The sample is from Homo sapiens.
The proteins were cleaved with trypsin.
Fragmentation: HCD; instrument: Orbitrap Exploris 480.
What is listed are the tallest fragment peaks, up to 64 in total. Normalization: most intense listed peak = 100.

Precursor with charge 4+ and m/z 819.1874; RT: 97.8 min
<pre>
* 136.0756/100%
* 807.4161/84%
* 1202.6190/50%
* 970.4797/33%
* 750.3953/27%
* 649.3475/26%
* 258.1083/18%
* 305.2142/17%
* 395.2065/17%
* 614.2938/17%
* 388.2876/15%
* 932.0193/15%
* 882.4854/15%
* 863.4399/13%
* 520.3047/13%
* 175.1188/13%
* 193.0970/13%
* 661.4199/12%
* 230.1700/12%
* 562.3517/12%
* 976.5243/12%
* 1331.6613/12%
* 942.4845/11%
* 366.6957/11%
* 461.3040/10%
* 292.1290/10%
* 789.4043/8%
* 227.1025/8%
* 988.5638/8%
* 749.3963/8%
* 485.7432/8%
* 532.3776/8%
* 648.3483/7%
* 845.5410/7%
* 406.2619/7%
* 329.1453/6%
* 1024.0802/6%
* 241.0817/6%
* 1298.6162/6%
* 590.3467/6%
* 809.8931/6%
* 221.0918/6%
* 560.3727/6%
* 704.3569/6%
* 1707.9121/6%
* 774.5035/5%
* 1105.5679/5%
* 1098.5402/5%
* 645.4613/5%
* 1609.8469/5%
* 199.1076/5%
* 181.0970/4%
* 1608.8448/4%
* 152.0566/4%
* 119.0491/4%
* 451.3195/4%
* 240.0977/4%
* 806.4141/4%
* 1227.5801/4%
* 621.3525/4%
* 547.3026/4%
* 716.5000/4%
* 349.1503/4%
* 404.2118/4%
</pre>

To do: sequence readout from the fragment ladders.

The neutral mass calculated from the precursor m/z 819.1874 and charge 4+ is 3272.720 Da.

y ladder, starting at 19.018 for water plus a proton, read from the C-terminus:
y1 175.1188: +156.1010 = R
y 547.3026: +372.1838 = residues not identified by this step
y 648.3483: +101.0457 = T
y 749.3963: +101.0480 = T
y 863.4399: +114.0436 = N
y 976.5243: +113.0844 = L/I
y 1105.5679: +129.0436 = E
y 1202.6190: +97.0511 = P
y 1331.6613: +129.0423 = E
Last y ion to whole peptide (MH+): 1942.07 = residues not identified by this step

From a start of one proton (1.007), the b ions read from the N-terminal end:
b1 406.2619: +405.2546 = T with the terminal +304.21
b2 520.3047: +114.0428 = N
b3 649.3475: +129.0428 = E
b4 750.3953: +101.0478 = T
b5 807.4161: +57.0208 = G
b6 970.4797: +163.0636 = Y
b7 1098.5402: +128.0605 = Q
b8 1227.5801: +129.0399 = E
b9 1298.6162: +71.0361 = A

The complement of y 1331.6613 lies 644.46 from b 1298.6162: residues not identified by this step

These steps get as far as (tmtpro)-TNETGYQEA<644.46>EPELNTT<372.1838>R, leaving the gaps open. L = Leu or Ile.

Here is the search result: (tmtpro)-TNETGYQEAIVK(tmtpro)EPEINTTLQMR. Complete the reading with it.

IVK(tmtpro) accounts for the 644.46 gap (calc. 644.455).
LQM accounts for the 372.1838 gap (calc. 372.183).
The whole peptide comes to 3272.721 Da, against 3272.720 measured.

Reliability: firm
Annotated peaks:
imm. Y	136.0756
y_1	175.1188
int GY-CO	193.0970
int EP-CO	199.1076
int GY	221.0918
int EP	227.1025
int QE-H2O	240.0977
int QE	258.1083
int YQ	292.1290
whole tag	305.2142
int QEA	329.1453
int GYQ	349.1503
b_1	406.2619
b_2	520.3047
int VK(tmtpro)	532.3776
y_4	547.3026
int K(tmtpro)E	562.3517
a_3	621.3525
int IVK(tmtpro)	645.4613
y_5	648.3483
b_3	649.3475
int VK(tmtpro)E	661.4199
int AIVK(tmtpro)	716.5000
y_6	749.3963
b_4	750.3953
int IVK(tmtpro)E	774.5035
b_5-H2O	789.4043
b_5	807.4161
y_7	863.4399
y_12++	882.4854
y_13++	932.0193
a_6	942.4845
b_6	970.4797
y_8	976.5243
y_14++	988.5638
y_15++	1024.0802
b_7	1098.5402
y_9	1105.5679
y_10	1202.6190
b_8	1227.5801
b_9	1298.6162
y_11	1331.6613